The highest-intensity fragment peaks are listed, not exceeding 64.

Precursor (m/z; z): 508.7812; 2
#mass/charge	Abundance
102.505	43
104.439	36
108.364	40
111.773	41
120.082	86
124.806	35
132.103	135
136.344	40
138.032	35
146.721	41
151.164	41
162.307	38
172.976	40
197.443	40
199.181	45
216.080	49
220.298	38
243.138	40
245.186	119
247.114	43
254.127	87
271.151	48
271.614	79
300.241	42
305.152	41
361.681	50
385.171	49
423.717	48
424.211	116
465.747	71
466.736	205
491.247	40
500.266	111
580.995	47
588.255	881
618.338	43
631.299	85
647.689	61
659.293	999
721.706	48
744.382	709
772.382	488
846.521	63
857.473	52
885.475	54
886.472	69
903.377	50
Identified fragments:
* 132.103 = y(1) +L
* 245.186 = y(2) +I
* 271.151 = b(2) +NR
* 588.255 = b(5) +MAD
* 659.293 = b(6) +A
* 772.382 = b(7) +I
* 885.475 = b(8) +I
* 254.127 = b(2)-NH3
* 385.171 = b(3)-NH3
* 631.299 = a(6)
* 744.382 = a(7)
* 857.473 = a(8)
* 500.266 = parent-NH3++
What it could be:
- NRMADAIIL (99%)
Matched intensity: 67%
Cleavages seen: 5 of 8
Protein match: Protein transport protein Sec31A (SEC31A, O94979)
Location: 593-601
Organism: Homo sapiens
Measured neutral mass: 1015.548 Da

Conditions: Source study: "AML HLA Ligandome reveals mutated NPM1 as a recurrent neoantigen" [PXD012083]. Species: Homo sapiens. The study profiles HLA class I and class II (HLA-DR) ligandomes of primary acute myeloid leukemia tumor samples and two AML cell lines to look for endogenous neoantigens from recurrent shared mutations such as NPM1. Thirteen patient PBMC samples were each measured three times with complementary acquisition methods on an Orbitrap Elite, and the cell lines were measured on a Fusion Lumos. Sample details: material: peripheral blood mononuclear cells; clinical group: acute myeloid leukemia; extract: HLA-bound peptides (immunoprecipitation). Digestion protocol: none (no protease). Note that fragmentation was by HCD.